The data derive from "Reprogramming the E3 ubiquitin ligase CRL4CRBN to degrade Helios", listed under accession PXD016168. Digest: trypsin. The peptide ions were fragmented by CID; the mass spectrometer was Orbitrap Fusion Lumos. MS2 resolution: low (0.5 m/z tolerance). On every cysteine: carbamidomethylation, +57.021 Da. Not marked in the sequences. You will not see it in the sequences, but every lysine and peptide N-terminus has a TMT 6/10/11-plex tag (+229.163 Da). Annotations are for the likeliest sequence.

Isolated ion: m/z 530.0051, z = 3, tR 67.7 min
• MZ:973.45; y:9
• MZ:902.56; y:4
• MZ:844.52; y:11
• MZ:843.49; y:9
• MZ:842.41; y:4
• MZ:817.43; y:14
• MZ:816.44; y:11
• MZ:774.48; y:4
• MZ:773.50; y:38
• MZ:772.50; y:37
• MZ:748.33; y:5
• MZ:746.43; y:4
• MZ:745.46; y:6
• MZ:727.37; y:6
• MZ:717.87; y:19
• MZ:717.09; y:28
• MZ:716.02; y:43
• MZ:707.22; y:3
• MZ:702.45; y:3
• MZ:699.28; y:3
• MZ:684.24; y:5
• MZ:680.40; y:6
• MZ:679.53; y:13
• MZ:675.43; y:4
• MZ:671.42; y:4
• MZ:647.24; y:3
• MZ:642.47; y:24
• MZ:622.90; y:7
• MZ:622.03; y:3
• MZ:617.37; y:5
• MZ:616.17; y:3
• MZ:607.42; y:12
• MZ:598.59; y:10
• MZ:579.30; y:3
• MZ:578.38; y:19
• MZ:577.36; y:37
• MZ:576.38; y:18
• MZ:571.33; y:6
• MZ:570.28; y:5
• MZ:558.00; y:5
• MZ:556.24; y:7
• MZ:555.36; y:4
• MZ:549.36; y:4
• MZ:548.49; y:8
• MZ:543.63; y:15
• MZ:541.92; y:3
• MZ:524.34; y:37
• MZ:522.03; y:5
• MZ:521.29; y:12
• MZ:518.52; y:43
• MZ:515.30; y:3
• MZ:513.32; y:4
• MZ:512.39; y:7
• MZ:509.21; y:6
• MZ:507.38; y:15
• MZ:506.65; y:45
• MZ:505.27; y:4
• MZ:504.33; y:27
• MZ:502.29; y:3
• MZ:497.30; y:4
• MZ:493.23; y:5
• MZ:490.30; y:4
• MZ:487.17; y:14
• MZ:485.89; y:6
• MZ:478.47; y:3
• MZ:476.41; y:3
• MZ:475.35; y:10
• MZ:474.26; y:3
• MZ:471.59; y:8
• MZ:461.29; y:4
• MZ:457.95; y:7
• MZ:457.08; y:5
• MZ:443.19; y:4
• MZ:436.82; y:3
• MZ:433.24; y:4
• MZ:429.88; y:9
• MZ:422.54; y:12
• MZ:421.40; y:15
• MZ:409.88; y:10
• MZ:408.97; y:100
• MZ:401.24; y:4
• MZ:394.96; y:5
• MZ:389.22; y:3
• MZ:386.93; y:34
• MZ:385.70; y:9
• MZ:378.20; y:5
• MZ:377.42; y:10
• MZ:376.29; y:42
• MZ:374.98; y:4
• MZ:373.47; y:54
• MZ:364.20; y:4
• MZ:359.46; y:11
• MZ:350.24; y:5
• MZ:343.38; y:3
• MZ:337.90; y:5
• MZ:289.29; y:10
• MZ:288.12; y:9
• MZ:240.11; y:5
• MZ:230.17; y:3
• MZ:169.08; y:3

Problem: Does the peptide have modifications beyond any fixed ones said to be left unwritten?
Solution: None to report.

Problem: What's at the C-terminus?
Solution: It is lysine (K).

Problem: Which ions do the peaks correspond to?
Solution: y1+ +K 376.29, y2+ +V 475.35, y3+ +T 576.38, y4+ +V 675.43, y5+ +P 772.50, y5++ 386.93, y6+ +A 843.49, b1+ +L 343.38, b3+ +PH 577.36, b3++ 289.29, b5+ +PA 745.46, b5++ 373.47, b6+ +A 816.44, b6++ 408.97, y8++ or b8++ 506.65, parent-H2O+++ 524.34, y1+ M+1 377.42, y2+ M+1 476.41

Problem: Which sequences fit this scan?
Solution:
1) LPHPAAPVTVK - 99%

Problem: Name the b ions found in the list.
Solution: b1, b3, b5 and b6.